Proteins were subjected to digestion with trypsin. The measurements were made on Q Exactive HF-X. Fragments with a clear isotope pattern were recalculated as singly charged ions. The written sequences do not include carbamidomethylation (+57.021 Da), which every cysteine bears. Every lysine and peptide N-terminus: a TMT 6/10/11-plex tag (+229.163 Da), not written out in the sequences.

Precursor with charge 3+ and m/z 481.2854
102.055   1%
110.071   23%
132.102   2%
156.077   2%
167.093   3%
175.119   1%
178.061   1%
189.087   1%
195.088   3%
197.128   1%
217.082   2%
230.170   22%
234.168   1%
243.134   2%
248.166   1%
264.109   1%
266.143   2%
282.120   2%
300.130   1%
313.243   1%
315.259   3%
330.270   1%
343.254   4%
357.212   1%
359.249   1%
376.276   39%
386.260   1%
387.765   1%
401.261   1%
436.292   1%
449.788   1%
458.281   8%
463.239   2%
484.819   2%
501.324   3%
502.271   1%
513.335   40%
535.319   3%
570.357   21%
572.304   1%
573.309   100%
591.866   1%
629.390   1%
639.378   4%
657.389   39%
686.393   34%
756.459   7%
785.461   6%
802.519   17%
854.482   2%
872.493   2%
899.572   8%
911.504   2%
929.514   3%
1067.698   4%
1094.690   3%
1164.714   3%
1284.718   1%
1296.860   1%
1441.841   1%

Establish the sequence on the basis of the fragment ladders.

At charge 3+, a precursor m/z of 481.2854 gives a neutral mass of 1440.834 Da.

y series | from C-terminus | start H2O + H+ (19.018):
y1 376.276: +357.258 = K(+229.16)
y2 513.335: +137.059 = H
y3 570.357: +57.022 = G
y4 657.389: +87.032 = S
y5 756.459: +99.070 = V
Subtracting the last y ion from MH+: 685.38 = a gap of unknown composition

b series (read from the N-terminus; start 1.007, a proton):
b1 343.254: +342.247 = L/I with the terminal +229.16
b2 458.281: +115.027 = D
b3 573.309: +115.028 = D
b4 686.393: +113.084 = L/I
b5 785.461: +99.068 = V
b6 872.493: +87.032 = S
b7 929.514: +57.021 = G
Remainder from the last b ion to MH+ minus water: 494.32 = a gap that could be H + K(+229.16)

The spectrum matches IDDIVSGHK, whose calculated mass is 1440.834 Da. Telling L from I takes more than these masses.

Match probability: 0.99
Ion assignments:
110.071 → imm(H)
167.093 → internal GH-CO
195.088 → internal GH
230.170 → intact tag
264.109 → internal SGH-H2O
282.120 → internal SGH
315.259 → a1
343.254 → b1
357.212 → internal IVSG
359.249 → y1-NH3
376.276 → y1
458.281 → b2
513.335 → y2
570.357 → y3
573.309 → b3
639.378 → y4-H2O
657.389 → y4
686.393 → b4
756.459 → y5
785.461 → b5
854.482 → b6-H2O
872.493 → b6
911.504 → b7-H2O
929.514 → b7
1441.841 → precursor